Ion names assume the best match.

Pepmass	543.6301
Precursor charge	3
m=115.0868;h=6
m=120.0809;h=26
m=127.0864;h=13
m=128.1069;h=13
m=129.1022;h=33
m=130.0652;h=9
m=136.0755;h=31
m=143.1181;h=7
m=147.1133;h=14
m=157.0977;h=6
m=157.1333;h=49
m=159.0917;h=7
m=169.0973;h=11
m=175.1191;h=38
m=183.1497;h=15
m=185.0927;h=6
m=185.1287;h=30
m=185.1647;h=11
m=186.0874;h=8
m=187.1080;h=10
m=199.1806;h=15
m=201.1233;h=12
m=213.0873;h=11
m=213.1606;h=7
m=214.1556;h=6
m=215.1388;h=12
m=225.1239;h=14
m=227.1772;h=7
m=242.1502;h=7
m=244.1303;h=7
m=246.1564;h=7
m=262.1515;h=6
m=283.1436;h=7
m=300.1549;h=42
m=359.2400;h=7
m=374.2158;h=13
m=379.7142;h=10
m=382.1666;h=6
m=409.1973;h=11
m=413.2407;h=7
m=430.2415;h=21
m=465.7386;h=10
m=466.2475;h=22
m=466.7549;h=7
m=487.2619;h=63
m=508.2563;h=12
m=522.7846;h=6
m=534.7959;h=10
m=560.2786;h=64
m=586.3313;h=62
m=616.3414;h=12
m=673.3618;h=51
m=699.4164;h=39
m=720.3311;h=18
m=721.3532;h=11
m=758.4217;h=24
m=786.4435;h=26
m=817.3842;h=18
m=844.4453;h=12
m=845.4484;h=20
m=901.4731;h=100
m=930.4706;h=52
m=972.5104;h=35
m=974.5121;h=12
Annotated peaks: y1 +R (175.12), y2 +S (262.15), y4 +PA (430.24), y5 +G (487.26), y6 +V (586.33), y7 +L (699.42), b2 +IA (185.13), b4 +H[Carbamidomethyl]E (508.26), b6 +PD (720.33), b7 +P (817.38), b7^2 (409.20), b8 +L (930.47), b8^2 (465.74), a2 (157.13)
Hits:
#1 IAH[Carbamidomethyl]EPDPLLVGPASR	low
#2 IAHE[Carbamidomethyl]PDPLLVGPASR	very low
#3 [Carbamidomethyl]-IAHEPDPLLVGPASR	very low

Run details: The analysed material came from Pseudomonas aeruginosa BWHPSA046. The digestion used trypsin. The mass spectrometer was Q Exactive Plus. Peaks come from MaxQuant's processed lists, in which most multiply charged fragments are given as 1+.